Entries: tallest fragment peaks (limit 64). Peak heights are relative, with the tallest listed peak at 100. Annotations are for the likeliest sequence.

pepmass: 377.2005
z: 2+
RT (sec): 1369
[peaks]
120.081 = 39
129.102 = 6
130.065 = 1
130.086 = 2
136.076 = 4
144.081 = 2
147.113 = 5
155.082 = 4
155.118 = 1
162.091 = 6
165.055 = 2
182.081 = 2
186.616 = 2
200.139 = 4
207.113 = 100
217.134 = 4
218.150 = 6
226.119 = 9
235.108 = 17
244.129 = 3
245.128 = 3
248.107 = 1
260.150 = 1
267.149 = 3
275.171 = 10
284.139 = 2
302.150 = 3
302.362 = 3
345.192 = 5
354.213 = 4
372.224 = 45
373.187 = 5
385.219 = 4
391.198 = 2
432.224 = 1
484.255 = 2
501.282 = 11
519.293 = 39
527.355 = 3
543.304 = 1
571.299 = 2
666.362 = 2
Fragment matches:
147.113: y1
218.150: y2
275.171: y3
372.224: y4
186.616: y4++
519.293: y5
260.150: y5++
666.362: y6
235.108: b2
129.102: y1-H2O
130.086: y1-NH3
200.139: y2-H2O
354.213: y4-H2O
207.113: a2
155.082: internal PG
217.134: internal FP-CO
226.119: internal PGA
245.128: internal FP
302.150: internal FPG
373.187: internal FPGA
120.081: F immonium
Likeliest peptide: SFFPGAK (confidence 0.99)
PTMs: none | Elemental formula: C37H52N8O9 | Calculated monoisotopic mass: 752.3857 Da | Error: +1.0 ppm | Explained intensity: 84% | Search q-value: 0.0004 | Protein's organism: Legionella pneumophila | Peptide ends: one end was not made by the enzyme | Order not fixed by the main ion series: none

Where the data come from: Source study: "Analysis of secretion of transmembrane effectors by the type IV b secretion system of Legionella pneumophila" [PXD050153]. The sample derives from Legionella pneumophila. The digesting enzyme was trypsin. The spectra come from Q Exactive, and fragmentation was by HCD.